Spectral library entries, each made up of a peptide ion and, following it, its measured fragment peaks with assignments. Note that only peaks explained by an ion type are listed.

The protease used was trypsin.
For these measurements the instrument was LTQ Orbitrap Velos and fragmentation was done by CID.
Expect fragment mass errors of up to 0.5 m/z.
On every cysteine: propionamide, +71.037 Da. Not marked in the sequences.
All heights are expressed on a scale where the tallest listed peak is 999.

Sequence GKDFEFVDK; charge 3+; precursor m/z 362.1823
120.02,122 <immonium F> / 129.03,91 <y1-H2O> / 130.01,97 <y1-NH3> / 147.05,190 <y1> / 186.08,51 <b2> / 254.65,653 <y4(2+)> /
262.12,303 <y2> / 280.11,178 <b5-H2O(2+)> / 284.16,31 <b3-NH3> / 289.12,999 <b5(2+)> / 343.20,122 <y3-H2O or y8(3+)> / 412.22,174 <b7(2+)> /
448.20,156 <b4> / 450.38,32 <y7(2+)> / 508.30,966 <y4> / 509.29,160 <y4 M+1> / 559.21,174 <b5-H2O> / 577.27,386 <b5> /
578.26,51 <b5 M+1> / 724.32,50 <b6>
Confidence: 0.99

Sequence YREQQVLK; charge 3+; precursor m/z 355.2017
147.05,406 <y1> / 260.18,999 <y2> / 289.24,819 <b4(2+)> / 303.13,233 <b2-NH3> / 320.22,416 <b2> / 359.29,306 <y3> /
402.83,588 <b6(2+)> / 449.27,281 <b3> / 470.33,306 <y4-NH3> / 487.39,649 <y4> / 488.38,170 <y4 M+1> / 577.35,272 <b4> /
705.38,222 <b5>
Confidence: 0.99

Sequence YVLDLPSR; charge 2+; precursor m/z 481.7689
235.12,323 <a2> / 263.13,271 <b2> / 350.79,41 <y6(2+)> / 359.25,146 <y3> / 376.24,59 <b3> / 472.42,140 <y4> /
491.29,36 <b4> / 587.37,224 <y5> / 588.39,18 <y5 M+1> / 604.30,95 <b5> / 700.48,999 <y6>
Confidence: 0.99